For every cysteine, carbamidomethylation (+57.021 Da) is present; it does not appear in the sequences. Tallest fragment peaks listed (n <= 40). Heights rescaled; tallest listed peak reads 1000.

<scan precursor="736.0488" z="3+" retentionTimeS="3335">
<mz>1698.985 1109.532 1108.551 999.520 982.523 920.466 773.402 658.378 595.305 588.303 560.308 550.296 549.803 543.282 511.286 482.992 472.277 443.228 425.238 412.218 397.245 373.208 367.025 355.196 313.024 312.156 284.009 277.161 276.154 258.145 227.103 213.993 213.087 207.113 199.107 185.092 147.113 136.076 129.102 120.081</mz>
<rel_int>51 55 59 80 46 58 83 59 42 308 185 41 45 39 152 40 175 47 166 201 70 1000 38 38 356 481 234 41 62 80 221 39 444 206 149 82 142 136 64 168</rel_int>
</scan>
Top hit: PDVLYPSLNVTSFDSVVPEK (secure)
Elemental formula: C101H156N22O33
Calculated mass: 2205.1205 Da
Neutral mass: 2205.125 Da
Residues whose order the peaks leave open: P1-D2, P6-N9, T11-S12, S15-V16
Assignments:
y3	373.208
b3	312.156
b2	213.087
b5	588.303
int(PE)	227.103
int(PSLN)	412.218
a5	560.308
y4	472.277
imm. F	120.081
b4	425.238
int(PSLNV)	511.286
int(PE-CO)	199.107
y1	147.113
imm. Y	136.076
y7	773.402
a2	185.092
b9	999.520
y2-H2O	258.145
a4	397.245
y1-H2O	129.102
y2	276.154
y6	658.378
y10	1108.551
y8	920.466
y11-H2O++	595.305
y3-H2O	355.196

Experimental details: The sample was obtained from Homo sapiens. Fragmentation method: HCD.